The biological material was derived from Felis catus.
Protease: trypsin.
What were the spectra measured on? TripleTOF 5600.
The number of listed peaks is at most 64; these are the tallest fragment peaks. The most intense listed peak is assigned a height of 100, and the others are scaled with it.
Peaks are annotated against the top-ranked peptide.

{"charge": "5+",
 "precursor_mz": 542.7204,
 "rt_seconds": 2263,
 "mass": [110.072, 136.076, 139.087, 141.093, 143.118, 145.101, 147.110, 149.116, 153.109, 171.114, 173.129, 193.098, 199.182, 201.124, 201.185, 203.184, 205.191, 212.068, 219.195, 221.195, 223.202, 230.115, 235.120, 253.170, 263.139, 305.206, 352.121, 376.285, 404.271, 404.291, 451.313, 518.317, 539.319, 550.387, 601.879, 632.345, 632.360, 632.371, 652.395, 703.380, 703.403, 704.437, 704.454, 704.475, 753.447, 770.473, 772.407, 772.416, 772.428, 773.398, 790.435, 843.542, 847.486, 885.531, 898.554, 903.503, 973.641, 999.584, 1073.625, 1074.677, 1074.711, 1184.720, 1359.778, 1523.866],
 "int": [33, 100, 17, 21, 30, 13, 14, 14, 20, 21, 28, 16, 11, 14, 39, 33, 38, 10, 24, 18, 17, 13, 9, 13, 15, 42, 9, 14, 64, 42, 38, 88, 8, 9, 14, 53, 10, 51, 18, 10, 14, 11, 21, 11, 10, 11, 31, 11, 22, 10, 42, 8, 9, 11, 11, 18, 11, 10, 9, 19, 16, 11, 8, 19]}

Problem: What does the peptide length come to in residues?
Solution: Its length is 20 residues.

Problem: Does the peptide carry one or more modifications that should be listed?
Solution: Yes, it is modified: an iTRAQ 8-plex tag on the N-terminus and an iTRAQ 8-plex tag on K20.

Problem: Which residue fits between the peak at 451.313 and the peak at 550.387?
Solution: Observed 99.074, residue mass 99.068, matched to valine (V).

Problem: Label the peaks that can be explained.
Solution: 136.076 -> immonium Y | 376.285 -> a1 | 404.271 -> b1 | 451.313 -> y1 | 518.317 -> b2 | 539.319 -> parent-17^5+ | 550.387 -> y2 | 601.879 -> y8^2+ | 632.371 -> b3 | 652.395 -> y9^2+ | 703.403 -> b4 | 704.454 -> y4 | 753.447 -> y11-18^2+ | 772.428 -> b5-18 | 773.398 -> b5-17 | 790.435 -> b5 | 843.542 -> y5-17 | 847.486 -> y13^2+ | 903.503 -> b6 | 973.641 -> y6 | 999.584 -> b7-17 | 1073.625 -> b8 | 1074.677 -> y7 | 1184.720 -> y8-18 | 1523.866 -> y11

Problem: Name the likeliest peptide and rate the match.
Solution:
1) (+304.21)-VNNASLIGLGYTQTLRPGVK(+304.21) (prob. 0.99)

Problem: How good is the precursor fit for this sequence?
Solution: The expected m/z is 542.7232, making the error -5.2 ppm.

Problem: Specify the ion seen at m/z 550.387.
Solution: m/z 550.387 represents y2, namely the last 2 residues (VK), charge 1+.

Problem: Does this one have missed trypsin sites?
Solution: Zero.

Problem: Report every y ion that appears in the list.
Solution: y1, y2, y4, y6, y7, y8, y9, y11 and y13.